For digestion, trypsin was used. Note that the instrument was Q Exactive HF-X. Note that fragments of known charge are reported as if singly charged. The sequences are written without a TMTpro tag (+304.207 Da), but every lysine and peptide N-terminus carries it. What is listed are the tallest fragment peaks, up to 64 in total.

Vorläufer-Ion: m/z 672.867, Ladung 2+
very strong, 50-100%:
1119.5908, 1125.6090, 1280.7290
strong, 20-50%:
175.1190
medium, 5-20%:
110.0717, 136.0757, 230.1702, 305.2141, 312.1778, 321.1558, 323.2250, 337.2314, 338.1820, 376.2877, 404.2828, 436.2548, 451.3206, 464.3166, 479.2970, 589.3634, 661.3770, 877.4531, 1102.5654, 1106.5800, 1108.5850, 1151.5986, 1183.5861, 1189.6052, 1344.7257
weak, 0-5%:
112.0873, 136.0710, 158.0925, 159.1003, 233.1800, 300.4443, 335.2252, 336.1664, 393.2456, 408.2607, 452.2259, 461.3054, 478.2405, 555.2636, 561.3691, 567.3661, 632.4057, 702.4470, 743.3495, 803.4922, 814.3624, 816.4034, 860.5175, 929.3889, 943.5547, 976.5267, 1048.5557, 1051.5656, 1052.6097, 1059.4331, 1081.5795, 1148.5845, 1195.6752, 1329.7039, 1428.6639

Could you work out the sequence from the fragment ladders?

With m/z 672.867 and charge 2+, the precursor has a neutral mass of 1343.719 Da.

The b ions, taken from the N-terminus, build up from a proton (1.007):
b1 404.2828: +403.2755 = V with the terminal +304.21
b2 461.3054: +57.0226 = G
b3 589.3634: +128.0580 = Q
b4 702.4470: +113.0836 = L/I
b5 803.4922: +101.0452 = T
b6 860.5175: +57.0253 = G
Last b ion to MH+ minus water: 466.20 = a gap, not read here

Reading, N- to C-terminus: VGQLTG[466.20] (unresolved stretches are given as masses). L stands for leucine or isoleucine, which have the same mass.

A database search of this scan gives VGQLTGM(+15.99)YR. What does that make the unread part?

Gap 466.20 -> M(+15.99)YR (466.200)
The peptide's calculated mass is 1343.719 Da.

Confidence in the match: 0.99
Fragment assignments: R-17 immonium at 112.0873, Y immonium at 136.0757, y1-17 at 158.0925, y1 at 175.1190, cleaved tag at 305.2141, y2-17 at 321.1558, y2 at 338.1820, a1 at 376.2877, b1 at 404.2828, b2 at 461.3054, y4-64 at 478.2405, a3 at 561.3691, b3 at 589.3634, b4 at 702.4470, b5 at 803.4922, b6 at 860.5175, y8-64 at 877.4531, b7-64 at 943.5547, p at 1344.7257